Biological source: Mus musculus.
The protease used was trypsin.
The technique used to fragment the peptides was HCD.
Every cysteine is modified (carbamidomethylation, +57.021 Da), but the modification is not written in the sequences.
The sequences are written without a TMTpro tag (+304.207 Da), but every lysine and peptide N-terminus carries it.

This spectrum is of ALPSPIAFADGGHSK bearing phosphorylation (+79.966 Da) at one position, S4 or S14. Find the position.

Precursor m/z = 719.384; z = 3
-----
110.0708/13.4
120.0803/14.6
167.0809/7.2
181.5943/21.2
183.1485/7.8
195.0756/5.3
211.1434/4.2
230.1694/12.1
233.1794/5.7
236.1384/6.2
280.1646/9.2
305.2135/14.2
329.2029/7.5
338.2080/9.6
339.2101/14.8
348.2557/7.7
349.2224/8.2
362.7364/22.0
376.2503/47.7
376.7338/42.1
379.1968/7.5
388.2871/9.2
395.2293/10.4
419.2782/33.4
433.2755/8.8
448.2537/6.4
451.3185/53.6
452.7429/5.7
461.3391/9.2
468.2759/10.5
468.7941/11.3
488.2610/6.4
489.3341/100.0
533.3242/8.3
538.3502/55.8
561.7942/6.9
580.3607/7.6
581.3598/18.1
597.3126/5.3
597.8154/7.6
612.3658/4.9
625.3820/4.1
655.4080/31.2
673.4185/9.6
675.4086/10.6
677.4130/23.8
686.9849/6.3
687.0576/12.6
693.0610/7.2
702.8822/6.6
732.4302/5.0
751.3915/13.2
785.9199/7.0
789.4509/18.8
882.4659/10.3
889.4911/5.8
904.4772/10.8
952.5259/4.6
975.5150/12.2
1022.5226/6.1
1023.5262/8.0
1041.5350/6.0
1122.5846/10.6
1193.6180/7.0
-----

For y2 at 538.3502, y5 at 789.4509 and y7 at 975.5150, S4 gives a match and placement on S14 gives none. The site is S4, and the peptide is written ALPS(ph)PIAFADGGHSK.

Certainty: secure
Fragment matches:
- 451.32: y1 +K
- 538.35: y2 +S
- 675.41: y3 +H
- 338.21: y3 2+
- 732.43: y4 +G
- 789.45: y5 +G
- 395.23: y5 2+
- 904.48: y6 +D
- 452.74: y6 2+
- 975.52: y7 +A
- 488.26: y7 2+
- 1122.58: y8 +F
- 561.79: y8 2+
- 1193.62: y9 +A
- 597.31: y9 2+
- 376.25: b1 +A
- 489.33: b2 +L
- 329.20: y3-H2O 2+
- 655.41: b4-H3PO4
- 348.26: a1
- 461.34: a2
- 183.15: internal-LP-CO
- 211.14: internal-LP
- 110.07: immonium H
- 120.08: immonium F
- 305.21: whole tag
- 597.82: y9 2+ isotope